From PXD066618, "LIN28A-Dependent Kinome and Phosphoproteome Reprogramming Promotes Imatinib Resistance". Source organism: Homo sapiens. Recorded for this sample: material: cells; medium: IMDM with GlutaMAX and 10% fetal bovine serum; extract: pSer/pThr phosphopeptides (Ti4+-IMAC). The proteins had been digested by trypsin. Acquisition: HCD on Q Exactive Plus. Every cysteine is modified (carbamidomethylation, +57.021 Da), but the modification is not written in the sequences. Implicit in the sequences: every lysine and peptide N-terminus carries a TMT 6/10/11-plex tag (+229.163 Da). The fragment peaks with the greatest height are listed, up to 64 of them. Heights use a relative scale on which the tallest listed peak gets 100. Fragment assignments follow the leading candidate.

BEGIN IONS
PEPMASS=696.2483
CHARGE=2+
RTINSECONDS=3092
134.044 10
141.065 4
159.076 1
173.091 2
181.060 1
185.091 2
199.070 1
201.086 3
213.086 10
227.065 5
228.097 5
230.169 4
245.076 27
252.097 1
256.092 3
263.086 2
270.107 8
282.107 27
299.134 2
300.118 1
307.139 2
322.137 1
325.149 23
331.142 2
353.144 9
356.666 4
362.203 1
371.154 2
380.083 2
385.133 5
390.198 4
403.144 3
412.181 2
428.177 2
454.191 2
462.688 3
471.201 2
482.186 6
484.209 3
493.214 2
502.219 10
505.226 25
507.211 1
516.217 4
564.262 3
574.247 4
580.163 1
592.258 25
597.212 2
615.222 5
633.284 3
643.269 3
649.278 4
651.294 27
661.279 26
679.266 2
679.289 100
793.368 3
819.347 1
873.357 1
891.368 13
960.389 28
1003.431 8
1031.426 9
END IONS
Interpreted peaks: 679.29 -> b4, 960.39 -> b7-H3PO4, 282.11 -> internal SPD-H2O, 651.29 -> a4, 245.08 -> y2-H2O, 661.28 -> b4-H2O, 592.26 -> b3, 505.23 -> b2, 891.37 -> b6, 213.09 -> internal PD, 134.04 -> y1, 1031.43 -> b8-H3PO4, 615.22 -> y6-H3PO4, 230.17 -> intact tag, 390.20 -> b1, 574.25 -> b3-H2O, 564.26 -> a3, 201.09 -> internal AE, 403.14 -> y4-H3PO4, 263.09 -> y2, 185.09 -> internal SP, 380.08 -> internal PDS(+79.97), 173.09 -> internal AE-CO, 300.12 -> internal SPD, 362.20 -> a1, 873.36 -> b6-H2O, 580.16 -> internal PDS(+79.97)AE
Possible identities: {"CDSSPDS(+79.97)AED": "very high, 98%"}
Modifications: phosphorylation on S7 | Error: +1.6 ppm | Measured neutral mass: 1390.482 Da